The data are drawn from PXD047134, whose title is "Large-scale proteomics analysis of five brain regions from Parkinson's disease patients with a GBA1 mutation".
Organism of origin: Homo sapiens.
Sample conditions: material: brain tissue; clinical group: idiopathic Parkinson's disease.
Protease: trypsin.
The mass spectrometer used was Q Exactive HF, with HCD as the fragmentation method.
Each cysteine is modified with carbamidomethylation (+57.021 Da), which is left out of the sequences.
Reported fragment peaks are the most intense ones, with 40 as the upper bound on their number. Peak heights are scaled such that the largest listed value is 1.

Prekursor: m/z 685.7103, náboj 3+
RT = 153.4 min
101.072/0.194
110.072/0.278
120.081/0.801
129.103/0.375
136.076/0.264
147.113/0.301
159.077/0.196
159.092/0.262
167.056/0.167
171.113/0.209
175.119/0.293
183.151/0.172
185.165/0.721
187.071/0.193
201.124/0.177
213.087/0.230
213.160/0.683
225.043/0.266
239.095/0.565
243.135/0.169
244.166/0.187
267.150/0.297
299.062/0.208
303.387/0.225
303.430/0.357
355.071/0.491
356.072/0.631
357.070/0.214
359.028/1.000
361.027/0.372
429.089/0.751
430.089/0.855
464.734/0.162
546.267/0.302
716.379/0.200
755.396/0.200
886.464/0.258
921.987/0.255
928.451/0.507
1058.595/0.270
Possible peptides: {"LVAPTEGSLEWDILEVKR": "probable, 90%"}
PTMs: none | Molecular formula: C93H151N23O29 | Precursor mass error: +2.1 ppm | Bonds covered: 5 of 17 | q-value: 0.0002 | Protein match: WD repeat-containing protein 41 (WDR41, Q9HAD4) | Neutral mass: 2054.109 Da | Order not shown by the fragments: L1-V2, P4-S8, L9-E10, W11-K17
What each peak is:
159.092 → imm W
175.119 → y1
185.165 → a2
213.160 → b2
755.396 → b8
886.464 → y15^2
921.987 → y16^2
1058.595 → y8